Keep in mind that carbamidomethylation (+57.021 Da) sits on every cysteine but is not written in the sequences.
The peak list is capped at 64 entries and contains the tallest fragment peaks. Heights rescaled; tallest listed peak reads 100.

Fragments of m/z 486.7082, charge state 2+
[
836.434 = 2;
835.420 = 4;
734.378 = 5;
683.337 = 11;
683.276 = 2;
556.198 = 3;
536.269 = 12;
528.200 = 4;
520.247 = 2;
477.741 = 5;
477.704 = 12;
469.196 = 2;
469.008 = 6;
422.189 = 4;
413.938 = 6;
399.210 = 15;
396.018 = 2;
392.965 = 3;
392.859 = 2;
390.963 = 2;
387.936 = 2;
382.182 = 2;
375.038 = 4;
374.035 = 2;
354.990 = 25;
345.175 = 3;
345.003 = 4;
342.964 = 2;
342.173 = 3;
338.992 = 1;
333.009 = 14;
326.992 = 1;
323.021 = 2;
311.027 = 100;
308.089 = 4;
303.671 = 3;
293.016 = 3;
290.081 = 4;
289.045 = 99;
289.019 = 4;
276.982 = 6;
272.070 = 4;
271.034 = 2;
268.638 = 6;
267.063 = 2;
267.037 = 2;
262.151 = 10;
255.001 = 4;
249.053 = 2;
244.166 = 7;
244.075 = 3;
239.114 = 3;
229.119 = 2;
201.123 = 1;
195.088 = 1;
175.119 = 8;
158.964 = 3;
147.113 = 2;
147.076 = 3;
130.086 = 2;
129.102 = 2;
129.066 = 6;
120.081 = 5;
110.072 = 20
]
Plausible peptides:
* ECFHHSR - 99%
Mods: only the fixed ones | Elemental formula: C40H57N15O12S | Calculated mass: 971.4032 Da | Precursor error: -1.4 ppm | Bond coverage: 6 of 6 | Protein match: 85/88 kDa calcium-independent phospholipase A2 (Pla2g6, P97819) | Location: 133-139 | Observed mass: 971.402 Da | Order not fixed by the main ion series: none
Annotation:
- imm. H, 110.072
- y3, 399.210
- y4, 536.269
- parent-H2O^2, 477.704
- y5, 683.337
- y2, 262.151
- y1, 175.119
- y4^2, 268.638
- imm. F, 120.081
- b2, 290.081
- y6^2, 422.189
- b2-H2O, 272.070
- y5^2, 342.173
- b4-H2O, 556.198
- y3-NH3, 382.182

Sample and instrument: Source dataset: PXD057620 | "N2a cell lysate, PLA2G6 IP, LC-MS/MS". The sample material stems from Mus musculus. The study asks how the Parkinson's disease gene PLA2G6 maintains ER-mitochondria contacts. To find its binding partners, PLA2G6 was immunoprecipitated from mouse N2a neuroblastoma cell lysates, with an IgG pull-down as negative control, and the bound proteins were identified by LC-MS/MS. The peptides result from digestion with trypsin. Instrument: Q Exactive; fragmentation: HCD.